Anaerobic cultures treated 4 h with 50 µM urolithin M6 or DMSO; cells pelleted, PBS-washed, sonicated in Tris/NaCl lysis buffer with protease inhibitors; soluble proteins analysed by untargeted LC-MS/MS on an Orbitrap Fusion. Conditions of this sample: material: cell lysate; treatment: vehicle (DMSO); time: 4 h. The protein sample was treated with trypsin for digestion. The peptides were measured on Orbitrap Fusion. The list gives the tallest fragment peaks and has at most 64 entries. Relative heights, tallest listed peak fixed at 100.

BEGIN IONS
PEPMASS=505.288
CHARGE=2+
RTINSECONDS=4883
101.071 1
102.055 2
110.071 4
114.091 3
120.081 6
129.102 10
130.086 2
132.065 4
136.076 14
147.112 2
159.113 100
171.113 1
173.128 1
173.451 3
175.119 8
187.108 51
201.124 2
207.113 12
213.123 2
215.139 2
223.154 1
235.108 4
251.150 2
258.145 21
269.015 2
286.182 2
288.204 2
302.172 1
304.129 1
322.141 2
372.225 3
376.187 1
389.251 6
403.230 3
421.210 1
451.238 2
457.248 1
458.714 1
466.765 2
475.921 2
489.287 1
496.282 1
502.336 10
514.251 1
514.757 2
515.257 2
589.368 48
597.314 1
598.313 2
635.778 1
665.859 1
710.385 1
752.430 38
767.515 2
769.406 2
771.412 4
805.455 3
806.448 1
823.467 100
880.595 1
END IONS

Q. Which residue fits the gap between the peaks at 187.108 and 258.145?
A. The peaks are 71.037 apart, matching alanine (A) with residue mass 71.037.

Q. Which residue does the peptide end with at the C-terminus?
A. Arginine (R).

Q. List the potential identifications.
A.
1. SVAYSITLR (confident)

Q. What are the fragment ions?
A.
  136.076 immonium Y
  159.113 a_2
  171.113 internal VA
  173.128 internal SI-CO
  175.119 y_1
  187.108 b_2
  201.124 internal SI
  207.113 internal AY-CO
  215.139 internal IT
  235.108 internal AY
  258.145 b_3
  286.182 y_5-H2O++
  288.204 y_2
  302.172 internal SIT
  304.129 internal AYS-H2O
  322.141 internal AYS
  372.225 y_3-NH3
  389.251 y_3
  403.230 y_7-H2O++
  421.210 b_4
  496.282 p-H2O++
  502.336 y_4
  589.368 y_5
  752.430 y_6
  805.455 y_7-H2O
  806.448 y_7-NH3
  823.467 y_7

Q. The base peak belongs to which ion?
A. m/z 823.467 is due to y_7, that is, the last 7 residues (AYSITLR), charge 1+.

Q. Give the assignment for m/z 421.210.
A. m/z 421.210 is identified as b_4, representing the first 4 residues (SVAY), charge 1+.

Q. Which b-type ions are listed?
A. b2, b3 and b4.

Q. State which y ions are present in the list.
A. y1, y2, y3, y4, y5, y6 and y7.